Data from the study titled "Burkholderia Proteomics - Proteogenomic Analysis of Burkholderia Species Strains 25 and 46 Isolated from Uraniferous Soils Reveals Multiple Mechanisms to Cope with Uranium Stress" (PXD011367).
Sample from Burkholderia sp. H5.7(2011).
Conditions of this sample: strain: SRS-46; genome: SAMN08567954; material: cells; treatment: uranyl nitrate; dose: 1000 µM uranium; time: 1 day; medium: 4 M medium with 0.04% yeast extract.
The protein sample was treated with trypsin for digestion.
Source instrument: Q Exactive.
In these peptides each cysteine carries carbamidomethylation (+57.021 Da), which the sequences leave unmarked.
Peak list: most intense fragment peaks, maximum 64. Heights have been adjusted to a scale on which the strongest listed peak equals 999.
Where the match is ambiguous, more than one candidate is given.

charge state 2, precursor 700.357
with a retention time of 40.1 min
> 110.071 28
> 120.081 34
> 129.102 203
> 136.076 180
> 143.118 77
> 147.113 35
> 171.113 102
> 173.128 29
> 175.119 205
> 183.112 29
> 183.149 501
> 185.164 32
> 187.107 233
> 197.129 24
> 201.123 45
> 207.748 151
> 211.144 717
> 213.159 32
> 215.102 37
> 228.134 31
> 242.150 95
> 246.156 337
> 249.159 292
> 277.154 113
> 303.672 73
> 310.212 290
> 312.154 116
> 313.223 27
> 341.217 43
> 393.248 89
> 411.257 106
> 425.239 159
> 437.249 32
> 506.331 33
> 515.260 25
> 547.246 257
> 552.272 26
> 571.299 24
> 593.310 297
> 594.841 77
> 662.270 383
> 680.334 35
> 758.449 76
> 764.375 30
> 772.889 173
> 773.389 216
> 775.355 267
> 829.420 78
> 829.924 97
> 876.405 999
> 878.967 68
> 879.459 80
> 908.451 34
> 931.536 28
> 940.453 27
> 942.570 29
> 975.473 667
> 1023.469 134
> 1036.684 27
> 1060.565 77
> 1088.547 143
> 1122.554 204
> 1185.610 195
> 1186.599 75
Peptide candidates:
* DVPLVTIDGEDAR 99%
Mods: none
Share of listed intensity explained: 65%
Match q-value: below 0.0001
Residues whose order the peaks leave open: D1-V2, G9-D11
What each peak is: 876.405 = y8, 211.144 = PL internal, 975.473 = y9, 183.149 = PL-CO internal, 662.270 = y6, 246.156 = y2, 593.310 = y11++, 310.212 = VPL internal, 775.355 = y7, 547.246 = y5, 187.107 = a2, 175.119 = y1, 1185.610 = y11, 425.239 = b4, 1088.547 = y10, 312.154 = b3, 411.257 = PLVT internal, 201.123 = VT internal, 215.102 = b2, 185.164 = LV-CO internal, 213.159 = LV internal, 183.112 = VT-H2O internal, 173.128 = VT-CO internal, 197.129 = VP internal
Further peaks fit a co-eluting peptide: YIVDEVQDVYR [z=2] - 277.154 = b2, 437.249 = y3, 680.334 = y5, 908.451 = y7, 1023.469 = y8